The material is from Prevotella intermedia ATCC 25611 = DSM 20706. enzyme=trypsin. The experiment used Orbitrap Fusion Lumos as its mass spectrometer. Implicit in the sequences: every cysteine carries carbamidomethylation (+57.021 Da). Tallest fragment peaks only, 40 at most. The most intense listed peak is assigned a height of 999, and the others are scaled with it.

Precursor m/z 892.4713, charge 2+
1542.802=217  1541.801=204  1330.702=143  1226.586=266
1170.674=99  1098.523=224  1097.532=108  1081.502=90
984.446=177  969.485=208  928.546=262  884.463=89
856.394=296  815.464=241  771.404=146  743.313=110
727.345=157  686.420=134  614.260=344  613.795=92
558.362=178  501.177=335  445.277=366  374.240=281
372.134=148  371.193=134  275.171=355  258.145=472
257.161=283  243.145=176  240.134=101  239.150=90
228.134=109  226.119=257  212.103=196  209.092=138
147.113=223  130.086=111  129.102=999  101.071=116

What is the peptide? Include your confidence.
KNPNCEILEQIAVQK (0.99)

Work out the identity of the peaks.
y1 147.113; y2 275.171; y3 374.240; y4 445.277; y5 558.362; y6 686.420; y7 815.464; y8 928.546; y10 1170.674; y11 1330.702; y13 1541.801; y13++ 771.404; b2 243.145; b6 743.313; b7 856.394; b8 969.485; b9 1098.523; b10 1226.586; b10++ 613.795; y1-H2O 129.102; y1-NH3 130.086; y2-H2O 257.161; y2-NH3 258.145; b2-NH3 226.119; b9-NH3 1081.502; NP internal 212.103; VQ internal 228.134; LEQ internal 371.193; PNC internal 372.134; PNCE internal 501.177; PNCEI internal 614.260; PNCEIL internal 727.345; immonium Q 101.071; y13 isotope 1542.802

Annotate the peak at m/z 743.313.
The peak at m/z 743.313 is the ion b6, which here means the first 6 residues (KNPNCE), charge 1+.

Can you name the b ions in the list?
b2, b6, b7, b8, b9 and b10.

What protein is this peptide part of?
Peptidylprolyl isomerase (CTM50_06660, A0A2A6ENP0), residues 83 to 97; it is shared, with other genes numbering 11.

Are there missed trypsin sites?
1, after K1.